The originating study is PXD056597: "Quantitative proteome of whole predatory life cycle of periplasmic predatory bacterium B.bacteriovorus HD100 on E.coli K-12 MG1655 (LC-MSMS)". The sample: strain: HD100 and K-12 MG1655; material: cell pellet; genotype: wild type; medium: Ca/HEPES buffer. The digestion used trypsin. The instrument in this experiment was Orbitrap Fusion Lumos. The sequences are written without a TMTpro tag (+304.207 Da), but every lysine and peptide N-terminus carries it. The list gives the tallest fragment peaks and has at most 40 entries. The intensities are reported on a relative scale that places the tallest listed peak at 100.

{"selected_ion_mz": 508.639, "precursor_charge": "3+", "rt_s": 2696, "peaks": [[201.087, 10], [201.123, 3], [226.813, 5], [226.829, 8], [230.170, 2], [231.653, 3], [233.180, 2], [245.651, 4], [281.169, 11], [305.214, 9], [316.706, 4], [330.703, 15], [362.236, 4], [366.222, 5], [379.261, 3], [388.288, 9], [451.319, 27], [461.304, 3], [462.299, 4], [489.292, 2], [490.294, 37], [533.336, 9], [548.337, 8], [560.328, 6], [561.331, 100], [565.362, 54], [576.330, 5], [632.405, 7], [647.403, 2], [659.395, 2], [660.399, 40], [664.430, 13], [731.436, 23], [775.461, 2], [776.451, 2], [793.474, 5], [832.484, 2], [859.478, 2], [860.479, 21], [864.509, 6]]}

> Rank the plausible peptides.
GQAVAEVNK - 99%

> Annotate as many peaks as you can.
201.087 (internal-AE), 305.214 (cleaved tag), 362.236 (b1+), 451.319 (y1+), 462.299 (a2+), 490.294 (b2+), 533.336 (a3+), 548.337 (y2-NH3+), 561.331 (b3+), 565.362 (y2+), 632.405 (a4+), 647.403 (y3-NH3+), 660.399 (b4+), 664.430 (y3+), 731.436 (b5+), 775.461 (y4-H2O+), 776.451 (y4-NH3+), 793.474 (y4+), 832.484 (a6+), 860.479 (b6+), 864.509 (y5+)

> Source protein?
Pyruvate, phosphate dikinase (ppdK, Q6MNT6), residues 745 to 753.

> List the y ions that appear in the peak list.
y1, y2, y3, y4 and y5.